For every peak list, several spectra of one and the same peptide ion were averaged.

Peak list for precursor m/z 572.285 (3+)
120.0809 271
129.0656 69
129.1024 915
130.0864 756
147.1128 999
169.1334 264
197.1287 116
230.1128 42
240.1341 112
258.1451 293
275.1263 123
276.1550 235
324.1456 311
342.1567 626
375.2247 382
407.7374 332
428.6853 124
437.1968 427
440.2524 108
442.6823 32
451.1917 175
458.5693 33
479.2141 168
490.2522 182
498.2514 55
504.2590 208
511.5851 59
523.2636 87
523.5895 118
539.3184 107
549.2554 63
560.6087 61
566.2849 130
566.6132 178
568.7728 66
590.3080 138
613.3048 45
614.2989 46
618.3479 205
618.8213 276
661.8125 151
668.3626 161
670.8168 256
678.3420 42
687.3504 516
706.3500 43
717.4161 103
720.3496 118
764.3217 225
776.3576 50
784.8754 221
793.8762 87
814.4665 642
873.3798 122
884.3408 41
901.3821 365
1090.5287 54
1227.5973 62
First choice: FGHHGGNH(+57.02)PVKDVEK
Certainty: 75%
Lower-ranked matches: FGHH(+57.02)GGNHPVKDVEK, 25%
Protein match: Carbamoyl phosphate synthase small chain (carA, P0A6F1)
Location: 288-302
Interpreted peaks, assuming the first: 147.1128 is y(1), 129.1024 is y(1)-H2O, 130.0864 is y(1)-NH3, 814.4665 is y(7), 342.1567 is b(3), 687.3504 is y(12)++, 375.2247 is y(3), 901.3821 is b(8), 407.7374 is y(7)++, 324.1456 is b(3)-H2O, 258.1451 is y(2)-H2O, 618.8213 is y(11)++, 120.0809 is Imm-F, 169.1334 is int PV-CO, 670.8168 is b(12)++, 276.1550 is y(2), 784.8754 is b(14)++, 504.2590 is y(13)+++, 618.3479 is y(5), 490.2522 is y(4), 566.6132 is p-NH3+++, 451.1917 is b(8)++, 479.2141 is b(4), 668.3626 is int PVKDVE, 661.8125 is b(12)-H2O++, 590.3080 is y(10)++, 566.2849 is p-H2O+++, 275.1263 is int HH, 873.3798 is a(8), 720.3496 is b(13)++, 523.5895 is y(14)+++ isotope, 197.1287 is int PV, 440.2524 is int PVKD, 539.3184 is int PVKDV, 717.4161 is y(6), 523.2636 is y(14)+++, 549.2554 is b(10)++, 776.3576 is b(14)-NH3++, 613.3048 is b(11)++, 678.3420 is y(12)-H2O++, 458.5693 is y(12)+++, 442.6823 is b(8)-NH3++

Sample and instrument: Species sampled: Escherichia coli. The peptide ions were fragmented by HCD.